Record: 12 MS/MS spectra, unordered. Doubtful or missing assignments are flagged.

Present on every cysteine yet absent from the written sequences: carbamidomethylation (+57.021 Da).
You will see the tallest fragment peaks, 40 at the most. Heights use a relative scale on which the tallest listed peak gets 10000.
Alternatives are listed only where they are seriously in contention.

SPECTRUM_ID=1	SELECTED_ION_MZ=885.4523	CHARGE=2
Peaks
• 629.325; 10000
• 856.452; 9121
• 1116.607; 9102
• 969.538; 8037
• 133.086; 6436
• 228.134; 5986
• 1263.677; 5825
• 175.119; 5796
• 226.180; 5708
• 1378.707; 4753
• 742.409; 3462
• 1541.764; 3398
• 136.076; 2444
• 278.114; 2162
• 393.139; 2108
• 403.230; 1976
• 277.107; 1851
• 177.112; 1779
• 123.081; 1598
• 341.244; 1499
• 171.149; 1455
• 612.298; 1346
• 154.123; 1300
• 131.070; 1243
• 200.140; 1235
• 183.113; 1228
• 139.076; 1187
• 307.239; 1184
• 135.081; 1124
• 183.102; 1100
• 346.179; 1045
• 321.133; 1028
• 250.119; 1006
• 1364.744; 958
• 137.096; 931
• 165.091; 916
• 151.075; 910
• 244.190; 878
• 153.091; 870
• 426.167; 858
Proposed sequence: INYDFFLNLPEIDR as its M+1 isotope - confident, 99%
Monoisotopic mass: 1767.8832 Da; Backbone bonds with an ion: 10 of 13
Explained peaks: 629.325 y(5), 856.452 y(7), 1116.607 y(9), 969.538 y(8), 228.134 b(2), 1263.677 y(10), 175.119 y(1), 1378.707 y(11), 742.409 y(6), 1541.764 y(12), 136.076 imm Y, 278.114 internal-NY, 393.139 internal-NYD, 403.230 y(3), 612.298 y(5)-NH3, 200.140 a(2), 250.119 internal-NY-CO, 426.167 internal-YDF

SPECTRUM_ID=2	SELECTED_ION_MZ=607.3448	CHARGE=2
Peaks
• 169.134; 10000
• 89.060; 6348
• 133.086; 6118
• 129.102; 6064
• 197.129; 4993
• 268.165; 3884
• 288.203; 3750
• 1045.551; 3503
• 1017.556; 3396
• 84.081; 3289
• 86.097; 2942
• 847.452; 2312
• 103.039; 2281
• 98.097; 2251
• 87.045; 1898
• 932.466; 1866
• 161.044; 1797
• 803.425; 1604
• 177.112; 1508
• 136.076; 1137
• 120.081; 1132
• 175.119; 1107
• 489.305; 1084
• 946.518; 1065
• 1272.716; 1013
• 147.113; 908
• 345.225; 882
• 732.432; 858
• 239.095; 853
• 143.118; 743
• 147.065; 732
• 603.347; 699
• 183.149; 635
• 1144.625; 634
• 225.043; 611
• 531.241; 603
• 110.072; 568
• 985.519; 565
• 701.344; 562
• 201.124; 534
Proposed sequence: [Delta:H(2)C(2)]-AVAVDSGVTAVAK - fairly confident, 85%; or anything else - doubtful, 15%
Monoisotopic mass: 1212.6714 Da; Error: +3.0 ppm; Backbone bonds with an ion: 5 of 12
Explained peaks: 169.134 a(2), 129.102 y(1)-H2O, 197.129 b(2), 268.165 b(3), 1017.556 y(11), 84.081 imm K-NH3, 847.452 y(9), 489.305 y(5), 946.518 y(10), 147.113 y(1), 201.124 y(2)-NH3

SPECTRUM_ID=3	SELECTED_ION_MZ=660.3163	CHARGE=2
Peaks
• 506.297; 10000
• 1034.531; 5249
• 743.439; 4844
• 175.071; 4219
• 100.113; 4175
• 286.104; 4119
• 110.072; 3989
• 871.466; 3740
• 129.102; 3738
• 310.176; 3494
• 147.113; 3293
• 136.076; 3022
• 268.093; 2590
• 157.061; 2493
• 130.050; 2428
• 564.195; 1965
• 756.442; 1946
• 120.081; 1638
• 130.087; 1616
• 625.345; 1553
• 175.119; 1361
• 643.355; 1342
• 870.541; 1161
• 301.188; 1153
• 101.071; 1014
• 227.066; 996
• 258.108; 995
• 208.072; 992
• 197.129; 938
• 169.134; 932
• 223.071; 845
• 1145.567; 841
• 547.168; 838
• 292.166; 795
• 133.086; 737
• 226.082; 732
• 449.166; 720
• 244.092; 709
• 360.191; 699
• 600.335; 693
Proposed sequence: [Acetyl]-DQYDLHPVYK - fairly confident, 85%; or anything else - doubtful, 15%
Monoisotopic mass: 1318.6194 Da; Error: -1.0 ppm; Backbone bonds with an ion: 7 of 9
Explained peaks: 506.297 y(4), 1034.531 y(8), 286.104 b(2), 110.072 imm H, 871.466 y(7), 129.102 y(1)-H2O, 310.176 y(2), 147.113 y(1), 136.076 imm Y, 268.093 b(2)-H2O, 130.050 a(1), 564.195 b(4), 756.442 y(6), 130.087 y(1)-NH3, 643.355 y(5), 101.071 imm Q, 258.108 a(2), 197.129 internal-PV, 169.134 internal-PV-CO, 1145.567 y(9)-NH3, 547.168 b(4)-NH3, 292.166 y(2)-H2O, 449.166 b(3), 360.191 internal-PVY

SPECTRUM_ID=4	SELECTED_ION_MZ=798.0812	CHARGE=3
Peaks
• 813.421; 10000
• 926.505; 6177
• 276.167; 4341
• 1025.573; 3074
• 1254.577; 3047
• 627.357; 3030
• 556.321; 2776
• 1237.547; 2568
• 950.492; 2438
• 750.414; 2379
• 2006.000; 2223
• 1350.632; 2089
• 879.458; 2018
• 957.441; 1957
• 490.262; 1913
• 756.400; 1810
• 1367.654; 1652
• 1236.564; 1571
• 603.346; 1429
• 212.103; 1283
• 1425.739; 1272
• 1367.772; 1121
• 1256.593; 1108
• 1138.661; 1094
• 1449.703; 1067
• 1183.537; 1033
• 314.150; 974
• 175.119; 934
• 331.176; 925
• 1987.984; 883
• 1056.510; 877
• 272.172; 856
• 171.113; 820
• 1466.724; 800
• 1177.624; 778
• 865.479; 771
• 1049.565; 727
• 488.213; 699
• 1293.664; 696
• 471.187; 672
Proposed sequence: [Delta:H(2)C(2)]-QGFELDATHGTAIVLGEAGINPR - tentative, 60%; or anything else - tentative, 40%
Explained peaks: 813.421 y(8), 926.505 y(9), 1025.573 y(10), 1254.577 b(12), 627.357 y(6), 556.321 y(5), 1237.547 b(12)-NH3, 1350.632 b(13)-NH3, 756.400 y(7), 1367.654 b(13), 1236.564 b(12)-H2O, 212.103 b(2), 1367.772 y(14), 1138.661 y(11), 1449.703 b(14)-NH3, 1183.537 b(11), 175.119 y(1), 331.176 a(3), 272.172 y(2), 171.113 internal-LG, 1466.724 b(14), 488.213 b(4), 471.187 b(4)-NH3

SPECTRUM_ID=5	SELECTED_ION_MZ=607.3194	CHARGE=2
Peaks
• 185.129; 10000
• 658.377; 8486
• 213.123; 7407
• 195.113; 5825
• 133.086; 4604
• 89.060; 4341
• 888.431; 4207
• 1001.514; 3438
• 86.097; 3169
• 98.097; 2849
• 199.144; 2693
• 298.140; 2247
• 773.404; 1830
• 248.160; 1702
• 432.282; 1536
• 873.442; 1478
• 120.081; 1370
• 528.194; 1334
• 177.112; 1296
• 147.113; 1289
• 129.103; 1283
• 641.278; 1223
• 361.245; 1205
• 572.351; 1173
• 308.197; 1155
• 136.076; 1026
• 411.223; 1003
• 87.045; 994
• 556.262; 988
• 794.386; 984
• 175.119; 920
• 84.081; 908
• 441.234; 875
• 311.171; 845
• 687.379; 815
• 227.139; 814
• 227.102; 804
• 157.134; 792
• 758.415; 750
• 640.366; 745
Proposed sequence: [Delta:H(2)C(2)]-VSLDDPEALTK - fairly confident, 85%; or anything else - doubtful, 15%
Monoisotopic mass: 1212.6238 Da; Error: +0.4 ppm; Backbone bonds with an ion: 8 of 10
Explained peaks: 185.129 a(2), 658.377 y(6), 213.123 b(2), 195.113 b(2)-H2O, 888.431 y(8), 1001.514 y(9), 86.097 imm L/I, 98.097 a(1), 298.140 internal-PEA, 773.404 y(7), 248.160 y(2), 432.282 y(4), 147.113 y(1), 129.103 y(1)-H2O, 361.245 y(3), 308.197 b(3)-H2O, 411.223 internal-PEAL, 556.262 b(5), 84.081 imm K-NH3, 441.234 b(4), 227.102 internal-PE, 640.366 y(6)-H2O

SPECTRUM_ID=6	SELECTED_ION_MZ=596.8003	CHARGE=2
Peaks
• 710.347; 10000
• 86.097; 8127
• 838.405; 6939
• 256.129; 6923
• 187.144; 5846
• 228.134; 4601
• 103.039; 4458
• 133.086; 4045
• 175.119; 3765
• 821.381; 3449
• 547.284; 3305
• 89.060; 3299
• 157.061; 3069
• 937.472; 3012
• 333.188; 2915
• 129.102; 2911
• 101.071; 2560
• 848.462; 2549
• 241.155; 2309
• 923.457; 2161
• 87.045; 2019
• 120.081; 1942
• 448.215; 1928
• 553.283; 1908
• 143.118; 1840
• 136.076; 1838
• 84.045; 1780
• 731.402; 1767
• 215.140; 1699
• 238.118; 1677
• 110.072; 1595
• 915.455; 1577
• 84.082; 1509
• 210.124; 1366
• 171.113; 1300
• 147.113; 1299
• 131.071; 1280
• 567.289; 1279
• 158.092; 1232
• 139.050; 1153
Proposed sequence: [Acetyl]-GGVVQYVDASR - leaning, 70%; or anything else - doubtful, 30%
Explained peaks: 710.347 y(6), 838.405 y(7), 256.129 b(3), 228.134 a(3), 175.119 y(1), 821.381 y(7)-NH3, 547.284 y(5), 157.061 b(2), 937.472 y(8), 333.188 y(3), 101.071 imm Q, 448.215 y(4), 136.076 imm Y, 84.045 imm Q-NH3, 238.118 b(3)-H2O, 158.092 y(1)-NH3, 139.050 b(2)-H2O

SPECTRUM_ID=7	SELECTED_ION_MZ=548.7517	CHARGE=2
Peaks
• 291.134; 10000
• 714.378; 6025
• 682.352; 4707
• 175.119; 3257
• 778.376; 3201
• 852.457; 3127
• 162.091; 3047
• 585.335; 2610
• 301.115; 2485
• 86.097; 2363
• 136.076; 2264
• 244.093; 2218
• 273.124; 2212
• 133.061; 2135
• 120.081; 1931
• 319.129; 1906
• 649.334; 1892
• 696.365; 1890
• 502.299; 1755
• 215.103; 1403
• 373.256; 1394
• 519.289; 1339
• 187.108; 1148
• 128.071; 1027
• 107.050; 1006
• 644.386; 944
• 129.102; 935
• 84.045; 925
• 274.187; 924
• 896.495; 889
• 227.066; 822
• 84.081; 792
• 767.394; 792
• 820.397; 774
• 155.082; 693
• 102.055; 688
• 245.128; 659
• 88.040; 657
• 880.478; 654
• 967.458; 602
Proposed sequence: [Delta:H(2)C(2)]-EYEM[Oxidation]EVVR - tentative, 55%; or anything else - tentative, 45%
Explained peaks: 291.134 a(2), 714.378 y(6)-CH4SO, 175.119 y(1), 778.376 y(6), 585.335 y(5)-CH4SO, 301.115 b(2)-H2O, 136.076 imm Y, 319.129 b(2), 649.334 y(5), 502.299 y(4), 373.256 y(3), 128.071 a(1), 84.045 imm E-H2O, 274.187 y(2), 102.055 imm E

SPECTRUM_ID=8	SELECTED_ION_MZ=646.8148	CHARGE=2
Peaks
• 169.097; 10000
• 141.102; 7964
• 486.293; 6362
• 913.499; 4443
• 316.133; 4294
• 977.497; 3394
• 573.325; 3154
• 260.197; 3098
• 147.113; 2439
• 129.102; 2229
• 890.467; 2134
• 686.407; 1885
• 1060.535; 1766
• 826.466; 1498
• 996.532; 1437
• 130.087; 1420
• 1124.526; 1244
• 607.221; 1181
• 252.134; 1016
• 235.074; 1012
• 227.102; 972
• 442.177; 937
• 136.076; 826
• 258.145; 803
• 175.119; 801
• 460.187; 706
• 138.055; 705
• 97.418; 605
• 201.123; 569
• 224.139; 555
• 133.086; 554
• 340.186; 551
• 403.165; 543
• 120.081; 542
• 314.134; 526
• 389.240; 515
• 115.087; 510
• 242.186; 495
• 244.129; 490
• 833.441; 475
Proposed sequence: [Acetyl]-AAMSGM[Oxidation]LSPELK - fairly confident, 90%
Monoisotopic mass: 1291.6152 Da; Error: -0.1 ppm; Backbone bonds with an ion: 9 of 11
Explained peaks: 486.293 y(4), 913.499 y(9)-CH4SO, 316.133 b(3), 977.497 y(9), 573.325 y(5), 260.197 y(2), 147.113 y(1), 129.102 y(1)-H2O, 890.467 y(8), 686.407 y(6), 826.466 y(8)-CH4SO, 130.087 y(1)-NH3, 607.221 b(6), 227.102 internal-PE, 442.177 b(5)-H2O, 460.187 b(5), 201.123 internal-LS, 340.186 internal-PEL, 403.165 b(4), 314.134 internal-SPE, 389.240 y(3), 242.186 y(2)-H2O, 833.441 y(7)

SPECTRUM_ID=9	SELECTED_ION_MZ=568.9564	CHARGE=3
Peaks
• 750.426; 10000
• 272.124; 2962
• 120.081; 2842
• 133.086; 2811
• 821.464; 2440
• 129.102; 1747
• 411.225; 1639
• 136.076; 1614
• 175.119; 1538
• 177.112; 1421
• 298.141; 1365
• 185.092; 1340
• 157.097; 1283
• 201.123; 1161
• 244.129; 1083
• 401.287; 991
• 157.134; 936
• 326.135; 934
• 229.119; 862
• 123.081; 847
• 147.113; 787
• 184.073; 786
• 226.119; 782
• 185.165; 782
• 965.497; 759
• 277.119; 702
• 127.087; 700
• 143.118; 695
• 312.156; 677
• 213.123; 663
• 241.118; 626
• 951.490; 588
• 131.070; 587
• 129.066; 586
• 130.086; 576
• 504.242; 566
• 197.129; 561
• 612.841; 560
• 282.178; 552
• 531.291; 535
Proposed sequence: GDVISDGPE[Methyl]APHDILR - tentative, 40%; or anything else - tentative, 60%
Explained peaks: 750.426 y(6), 272.124 b(3), 821.464 y(7), 175.119 y(1), 298.141 internal-GPE[Methyl], 244.129 a(3), 401.287 y(3), 312.156 internal-PE[Methyl]A, 531.291 y(9)(2+)

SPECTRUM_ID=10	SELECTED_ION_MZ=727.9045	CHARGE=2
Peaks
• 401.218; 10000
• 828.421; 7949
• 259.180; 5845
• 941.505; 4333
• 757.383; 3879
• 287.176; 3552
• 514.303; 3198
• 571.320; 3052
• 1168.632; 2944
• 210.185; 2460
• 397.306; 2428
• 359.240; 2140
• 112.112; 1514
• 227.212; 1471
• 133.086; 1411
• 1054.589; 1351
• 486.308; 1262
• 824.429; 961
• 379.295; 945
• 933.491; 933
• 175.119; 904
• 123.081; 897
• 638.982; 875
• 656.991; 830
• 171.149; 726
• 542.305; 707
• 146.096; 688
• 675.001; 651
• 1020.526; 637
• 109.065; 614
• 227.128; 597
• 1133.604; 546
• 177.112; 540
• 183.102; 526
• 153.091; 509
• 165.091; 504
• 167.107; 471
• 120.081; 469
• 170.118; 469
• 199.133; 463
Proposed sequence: [Delta:H(2)C(2)]-FLNLIAGEPDIAR - leaning, 80%; or anything else - doubtful, 20%
Explained peaks: 401.218 b(3), 828.421 y(8), 259.180 a(2), 941.505 y(9), 757.383 y(7), 287.176 b(2), 514.303 b(4), 571.320 y(5), 1168.632 y(11), 359.240 y(3), 1054.589 y(10), 486.308 a(4), 175.119 y(1), 146.096 a(1), 120.081 imm F

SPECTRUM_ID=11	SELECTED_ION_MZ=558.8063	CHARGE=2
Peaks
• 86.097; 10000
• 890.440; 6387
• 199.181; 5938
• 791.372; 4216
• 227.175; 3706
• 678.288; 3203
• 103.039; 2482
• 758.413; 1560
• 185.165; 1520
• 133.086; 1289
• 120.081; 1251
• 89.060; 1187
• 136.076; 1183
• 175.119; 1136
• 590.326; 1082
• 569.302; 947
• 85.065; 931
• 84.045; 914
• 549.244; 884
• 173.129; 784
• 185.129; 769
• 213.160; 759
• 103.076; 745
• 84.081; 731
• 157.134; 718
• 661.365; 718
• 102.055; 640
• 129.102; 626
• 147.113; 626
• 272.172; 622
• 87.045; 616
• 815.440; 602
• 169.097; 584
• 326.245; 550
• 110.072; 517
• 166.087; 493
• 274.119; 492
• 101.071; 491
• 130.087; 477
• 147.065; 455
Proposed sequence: LIVIEM[Dioxidation]NPR - fairly confident, 90%
Monoisotopic mass: 1115.6009 Da; Error: -2.5 ppm; Backbone bonds with an ion: 6 of 8
Explained peaks: 86.097 imm L/I, 890.440 y(7), 199.181 a(2), 791.372 y(6), 227.175 b(2), 678.288 y(5), 185.165 internal-IV-CO, 175.119 y(1), 84.045 imm E-H2O, 549.244 y(4), 213.160 internal-IV, 102.055 imm E, 272.172 y(2), 326.245 b(3)

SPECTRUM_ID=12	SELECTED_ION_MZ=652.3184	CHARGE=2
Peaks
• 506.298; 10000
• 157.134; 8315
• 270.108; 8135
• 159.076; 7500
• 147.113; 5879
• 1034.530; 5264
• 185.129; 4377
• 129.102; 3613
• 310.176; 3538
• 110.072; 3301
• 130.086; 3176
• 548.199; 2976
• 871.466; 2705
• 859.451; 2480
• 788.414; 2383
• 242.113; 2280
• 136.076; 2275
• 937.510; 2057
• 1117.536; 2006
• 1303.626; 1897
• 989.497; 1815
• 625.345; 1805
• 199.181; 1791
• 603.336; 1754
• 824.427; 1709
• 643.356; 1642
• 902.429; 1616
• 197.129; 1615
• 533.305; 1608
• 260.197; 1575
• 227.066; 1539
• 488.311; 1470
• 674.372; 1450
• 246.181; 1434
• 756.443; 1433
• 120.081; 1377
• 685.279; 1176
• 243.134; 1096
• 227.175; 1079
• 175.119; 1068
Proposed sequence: [Delta:H(2)C(2)]-DQYDLHPVYK - fairly confident, 90%
Monoisotopic mass: 1302.6245 Da; Error: -1.7 ppm; Backbone bonds with an ion: 7 of 9
Explained peaks: 506.298 y(4), 270.108 b(2), 147.113 y(1), 1034.530 y(8), 129.102 y(1)-H2O, 310.176 y(2), 110.072 imm H, 130.086 y(1)-NH3, 548.199 b(4), 871.466 y(7), 242.113 a(2), 136.076 imm Y, 1303.626 precursor, 643.356 y(5), 197.129 internal-PV, 756.443 y(6)

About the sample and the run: Cleaved with trypsin. Acquisition was done on Q Exactive. The peak lists were processed by MaxQuant, which moves fragments of known charge to their 1+ m/z.